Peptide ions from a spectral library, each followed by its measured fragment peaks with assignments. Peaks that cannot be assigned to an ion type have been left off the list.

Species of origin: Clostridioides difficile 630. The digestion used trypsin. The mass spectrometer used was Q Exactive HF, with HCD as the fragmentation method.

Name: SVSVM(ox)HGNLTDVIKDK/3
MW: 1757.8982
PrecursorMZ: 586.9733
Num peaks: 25
104.0536 4 immonium M
110.0716 6 immonium H
129.1025 36 y1-H2O
130.0866 11 y1-NH3
147.1129 21 y1
159.1132 100 a2
187.1084 20 b2
256.1317 2 b3-H2O
262.1400 11 y2
274.1414 3 b3
390.2374 11 y3
503.3197 8 y4
602.3880 7 y5
620.3347 8 y11++
661.8559 3 y12-CH4SO++
693.8566 6 y12++
717.4124 8 y6
754.9112 11 y14-CH4SO++
778.3963 2 y14-NH3++
786.9084 15 y14++
818.4577 5 y7
1045.5986 2 y9
1102.6075 7 y10
1239.6685 2 y11
1240.6649 3 y11 iso1
Confidence: high

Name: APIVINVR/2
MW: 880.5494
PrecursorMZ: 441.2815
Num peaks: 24
141.1023 30 a2
158.0916 2 y1-NH3
169.0973 27 b2
175.1191 10 y1
183.1493 38 internal-PI-CO
185.1649 7 internal-IV-CO
211.1440 16 internal-PI
213.1592 3 internal-IV
257.1601 3 y2-NH3
274.1869 2 y2
282.1812 7 b3
310.2133 6 internal-PIV
327.2020 5 internal-VIN
353.2538 3 a4
371.2039 4 y3-NH3
381.2505 3 b4
388.2309 9 y3
405.7633 12 y7++
484.2879 2 y4-NH3
501.3144 38 y4
583.3607 2 y5-NH3
600.3829 100 y5
713.4672 61 y6
810.5209 8 y7
Confidence: high

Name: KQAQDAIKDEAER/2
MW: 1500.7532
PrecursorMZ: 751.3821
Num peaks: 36
101.0712 4 immonium Q
129.1128 5 immonium R
175.1188 52 y1
200.1035 6 internal-QA
239.1510 20 b2-H2O
240.1351 22 b2-NH3
257.1610 12 b2
310.1856 4 b3-H2O
311.1729 4 b3-NH3
328.2027 7 b3
375.1988 20 y3
504.2417 53 y4
571.2840 18 b5
579.2682 4 y10-NH3++
619.2726 30 y5
623.3081 24 y11++
642.3245 4 b6
678.3334 14 y12-H2O++
678.8246 36 y12-NH3++
687.3323 25 y12++
727.4120 3 a7
742.3760 12 p-H2O++
742.8757 31 p-NH3++
747.3632 44 y6
755.4077 11 b7
860.4459 27 y7
931.4813 49 y8
980.5277 5 b9-H2O
998.5208 6 b9
1046.5138 43 y9
1157.5483 10 y10-NH3
1174.5798 29 y10
1228.5861 3 y11-NH3
1245.6068 100 y11
1356.6331 12 y12-NH3
1373.6650 16 y12
Confidence: high

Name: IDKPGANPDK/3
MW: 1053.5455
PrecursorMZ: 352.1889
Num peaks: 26
129.1025 100 y1-H2O
130.0866 12 y1-NH3
147.1129 14 y1
155.0820 5 internal-PG
180.1002 4 y3++
185.0926 2 internal-PD-CO
201.1243 1 a2
213.0872 6 internal-PD
226.1191 43 internal-PGA
244.1295 10 y2-H2O
262.1390 8 y2
340.1617 23 internal-PGAN
349.6774 18 y7++
359.1920 26 y3
413.7250 4 y8++
437.2136 1 internal-PGANP
456.2123 1 y4-NH3
462.2347 1 y9-H2O++
471.2396 2 y9++
473.2364 5 y4
544.2755 3 y5
552.2425 12 internal-PGANPD
601.2920 15 y6
680.3384 6 y7-H2O
681.3232 8 y7-NH3
698.3477 88 y7
Confidence: high